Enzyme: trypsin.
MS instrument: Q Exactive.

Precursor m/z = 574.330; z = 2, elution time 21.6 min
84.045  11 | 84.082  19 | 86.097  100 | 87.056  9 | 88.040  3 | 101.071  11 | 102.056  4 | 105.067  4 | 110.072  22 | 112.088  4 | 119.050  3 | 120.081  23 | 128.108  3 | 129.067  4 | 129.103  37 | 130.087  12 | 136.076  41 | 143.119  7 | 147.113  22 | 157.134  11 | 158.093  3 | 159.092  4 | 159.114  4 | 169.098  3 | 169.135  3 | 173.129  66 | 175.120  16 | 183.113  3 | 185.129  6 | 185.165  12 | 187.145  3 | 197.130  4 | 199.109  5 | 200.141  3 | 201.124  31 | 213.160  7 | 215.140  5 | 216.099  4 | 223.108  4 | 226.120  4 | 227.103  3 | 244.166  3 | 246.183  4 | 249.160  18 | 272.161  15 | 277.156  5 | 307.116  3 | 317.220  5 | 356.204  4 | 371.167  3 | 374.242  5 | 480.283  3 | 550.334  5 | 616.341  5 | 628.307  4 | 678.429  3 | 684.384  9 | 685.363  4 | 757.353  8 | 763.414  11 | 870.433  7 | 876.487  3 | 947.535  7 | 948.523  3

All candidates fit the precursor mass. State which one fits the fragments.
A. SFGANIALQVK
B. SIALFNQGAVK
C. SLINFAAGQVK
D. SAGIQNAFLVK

B fits best.

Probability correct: 99%
Peak annotations: 86.097: immonium L/I; 173.129: a2; 129.103: y1-H2O; 201.124: b2; 120.081: immonium F; 147.113: y1; 84.082: immonium K-NH3; 272.161: b3; 130.087: y1-NH3; 157.134: internal-IA-CO; 763.414: y7; 84.045: immonium Q-NH3; 101.071: immonium Q; 87.056: immonium N; 947.535: y9; 185.129: internal-IA; 616.341: y6; 374.242: y4; 317.220: y3; 246.183: y2; 129.067: internal-GA; 371.167: internal-NQGA; 244.166: a3; 876.487: y8; 183.113: b2-H2O